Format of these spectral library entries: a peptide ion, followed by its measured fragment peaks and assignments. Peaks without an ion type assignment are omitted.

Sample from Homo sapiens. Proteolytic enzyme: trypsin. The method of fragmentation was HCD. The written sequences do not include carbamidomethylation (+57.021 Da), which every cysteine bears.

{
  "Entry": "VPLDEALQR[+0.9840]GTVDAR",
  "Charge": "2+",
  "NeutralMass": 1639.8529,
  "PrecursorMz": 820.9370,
  "moz": [169.135,175.120,183.150,197.130,201.124,211.145,246.157,310.214,326.173,361.185,425.241,455.216,526.252,554.285,561.305,597.326,618.324,625.323,639.339,738.407,758.381,762.890,771.403,775.410,812.425,866.466,886.442,903.470,999.527,1016.555,1070.565,1087.592,1199.614,1216.633,1314.634,1331.663,1427.723,1444.749],
  "int": [3174,2876,1961,4689,1256,1332,9999,1122,4165,2202,2038,2381,2900,1709,1105,1382,8490,2242,2384,1457,1369,3405,2622,2946,4609,1614,2624,3952,1354,3088,1136,2649,989,1578,2296,2474,1070,1609],
  "assignment": ["a2","y1","internal-PL-28","b2","internal-TV","internal-PL","y2","b3","internal-PLD","y3","b4","internal-PLDE","internal-PLDEA","b5","y5","a6","y6","b6","internal-PLDEAL","b7","y7-17","y14-17^2","y14^2","y7","p-17^2","b8","y8-17","y8","y9-17","y9","y10-17","y10","y11-17","y11","y12-17","y12","y13-17","y13"]
}
ID confidence: 0.99

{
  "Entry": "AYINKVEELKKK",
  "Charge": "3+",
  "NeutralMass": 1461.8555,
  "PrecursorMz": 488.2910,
  "moz": [102.055,129.102,130.086,136.075,147.112,207.112,228.132,235.106,242.184,243.143,257.195,258.696,275.206,403.300,455.295,464.611,501.321,516.384,549.334,549.833,558.341,605.877,606.364,614.882,645.423,696.417,756.459,774.471,873.533,1001.629],
  "int": [795,7646,1139,9999,1371,8603,853,1842,487,743,839,493,1258,482,456,259,1035,491,558,848,2978,595,1066,3615,453,771,258,1701,1620,420],
  "assignment": ["imm E","y1-18","y1-17","imm Y","y1","a2","internal-IN","b2","internal-LK","internal-NK","y2-18","y4^2","y2","y3","internal-INKV","y11^3","y8^2","y4","y9-18^2","y9-17^2","y9^2","y10-18^2","y10-17^2","y10^2","y5","y11^2","y6-18","y6","y7","y8"]
}
ID confidence: 0.99

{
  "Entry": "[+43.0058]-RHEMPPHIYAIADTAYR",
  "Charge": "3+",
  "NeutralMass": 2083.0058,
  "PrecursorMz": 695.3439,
  "moz": [110.071,112.087,136.076,157.108,175.119,207.124,235.119,249.160,277.155,299.132,321.156,347.658,396.184,456.202,464.713,493.242,510.266,521.255,569.259,597.255,602.787,625.291,638.307,647.335,787.880,809.415,880.452,900.427,928.420,1043.515,1156.599,1293.656,1390.717],
  "int": [972,380,1557,468,1733,884,481,344,422,3109,518,4499,430,929,9999,437,2994,1981,500,5665,1990,941,1993,346,585,2602,4210,378,1704,9004,3126,938,443],
  "assignment": ["imm H","imm R-17","imm Y","y1-18","y1","internal-PH-28","internal-PH","internal-IY-28","internal-IY","b4^2","y2-17","b5^2","b6^2","b7-17^2","b7^2","y4-17","y4","b8^2","a4","b4","b9^2","y5","b10^2","y11^2","b13^2","y7","y8","a7","b7","y9","y10","y11","y12"]
}
ID confidence: 0.99